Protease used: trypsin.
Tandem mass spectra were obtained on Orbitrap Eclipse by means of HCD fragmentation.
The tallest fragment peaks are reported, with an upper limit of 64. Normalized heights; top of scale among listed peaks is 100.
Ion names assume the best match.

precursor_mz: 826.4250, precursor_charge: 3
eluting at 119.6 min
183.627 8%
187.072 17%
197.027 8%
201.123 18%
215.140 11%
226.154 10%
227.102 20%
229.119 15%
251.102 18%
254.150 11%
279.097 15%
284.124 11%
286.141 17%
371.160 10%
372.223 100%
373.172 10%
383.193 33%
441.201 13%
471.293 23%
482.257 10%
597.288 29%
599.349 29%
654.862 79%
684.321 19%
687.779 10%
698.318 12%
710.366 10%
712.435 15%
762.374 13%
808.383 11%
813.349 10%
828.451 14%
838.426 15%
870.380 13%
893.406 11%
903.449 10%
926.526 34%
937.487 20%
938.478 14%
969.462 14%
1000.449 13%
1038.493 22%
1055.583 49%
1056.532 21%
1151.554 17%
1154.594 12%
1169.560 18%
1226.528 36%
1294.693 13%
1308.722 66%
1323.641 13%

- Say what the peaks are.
  b2: 187.072
y2-NH3: 201.123
int. PE: 227.102
int. EV: 229.119
int. PGV: 254.150
int. GPE: 284.124
b3: 286.141
y4: 372.223
b4: 373.172
int. GPEV: 383.193
int. PEVD: 441.201
y5: 471.293
int. PGVEVD: 597.288
y6: 599.349
y13(2+): 654.862
y7: 712.435
b9: 870.380
y9: 926.526
b10: 969.462
b11-H2O: 1038.493
y10: 1055.583
b12-H2O: 1151.554
b12: 1169.560
y13: 1308.722
b14: 1323.641

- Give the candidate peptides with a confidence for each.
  {"GEVSGPEVDVSLPGVEVDIQVPGAK": "99%"}

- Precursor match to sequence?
  From the calculated m/z, 826.4305, an error of -6.7 ppm follows.

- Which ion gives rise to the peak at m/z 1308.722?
  m/z 1308.722, ion y13, the last 13 residues (PGVEVDIQVPGAK), charge 1+.

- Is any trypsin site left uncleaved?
  None.

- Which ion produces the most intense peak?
  m/z 372.223 is due to y4, that is, the last 4 residues (PGAK), charge 1+.